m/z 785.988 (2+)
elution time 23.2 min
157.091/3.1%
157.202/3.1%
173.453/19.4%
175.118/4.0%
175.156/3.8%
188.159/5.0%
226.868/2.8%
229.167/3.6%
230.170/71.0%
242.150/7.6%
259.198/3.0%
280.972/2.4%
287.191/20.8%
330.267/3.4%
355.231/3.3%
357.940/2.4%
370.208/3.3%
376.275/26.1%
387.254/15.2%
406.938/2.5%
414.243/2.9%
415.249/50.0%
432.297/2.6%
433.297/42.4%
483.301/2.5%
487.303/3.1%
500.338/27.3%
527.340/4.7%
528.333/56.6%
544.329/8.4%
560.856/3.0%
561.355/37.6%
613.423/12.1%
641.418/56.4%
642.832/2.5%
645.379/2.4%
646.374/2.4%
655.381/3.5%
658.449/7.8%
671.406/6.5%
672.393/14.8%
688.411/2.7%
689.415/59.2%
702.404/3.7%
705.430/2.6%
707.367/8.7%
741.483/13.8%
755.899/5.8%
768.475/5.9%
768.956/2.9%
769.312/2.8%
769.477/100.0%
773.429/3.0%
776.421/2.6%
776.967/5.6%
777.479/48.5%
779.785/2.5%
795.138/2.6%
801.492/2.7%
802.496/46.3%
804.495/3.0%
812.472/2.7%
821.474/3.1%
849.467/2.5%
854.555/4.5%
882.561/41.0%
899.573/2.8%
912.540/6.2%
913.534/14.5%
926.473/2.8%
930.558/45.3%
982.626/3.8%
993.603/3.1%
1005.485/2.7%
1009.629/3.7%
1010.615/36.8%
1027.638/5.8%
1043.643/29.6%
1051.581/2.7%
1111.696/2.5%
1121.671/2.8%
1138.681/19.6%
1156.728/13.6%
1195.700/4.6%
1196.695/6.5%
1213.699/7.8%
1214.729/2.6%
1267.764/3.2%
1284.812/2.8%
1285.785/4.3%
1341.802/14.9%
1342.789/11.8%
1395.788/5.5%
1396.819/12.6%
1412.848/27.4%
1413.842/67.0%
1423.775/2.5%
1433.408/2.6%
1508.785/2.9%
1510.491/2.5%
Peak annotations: 376.275 y1, 433.297 y2, 561.355 y3, 689.415 y4, 802.496 y5, 930.558 y6, 1043.643 y7, 1156.728 y8, 287.191 b1, 415.249 b2, 528.333 b3, 641.418 b4, 769.477 b5, 882.561 b6, 1010.615 b7, 1138.681 b8, 1195.700 b9, 544.329 y3-NH3, 671.406 y4-H2O, 672.393 y4-NH3, 913.534 y6-NH3, 1267.764 y9-NH3, 993.603 b7-NH3, 259.198 a1, 387.254 a2, 500.338 a3, 613.423 a4, 741.483 a5, 982.626 a7, 777.479 precursor-NH3^2, 242.150 internal QL, 370.208 internal QIQ, 230.170 cleaved tag, 1196.695 b9 iso1
Assignment: [TMT6plex]-GQLLQIQQGK[TMT6plex]
Estimated probability: 99%
PTMs: a TMT 6/10/11-plex tag on the N-terminus and a TMT 6/10/11-plex tag on K10 | Molecular formula: C64[13C]8H125N17[15N]2O19 | Protein: Phenylalanine--tRNA ligase alpha subunit, cytoplasmic (At4g39280, Q9T034) | Observed mass: 1569.961 Da | Residues whose order the peaks leave open: none

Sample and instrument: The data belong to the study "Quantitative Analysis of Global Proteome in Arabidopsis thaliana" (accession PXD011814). This sample is of Arabidopsis thaliana origin. Sample conditions: material: seedling. Cleaved with trypsin. Precursors were fragmented using HCD; instrument: Q Exactive.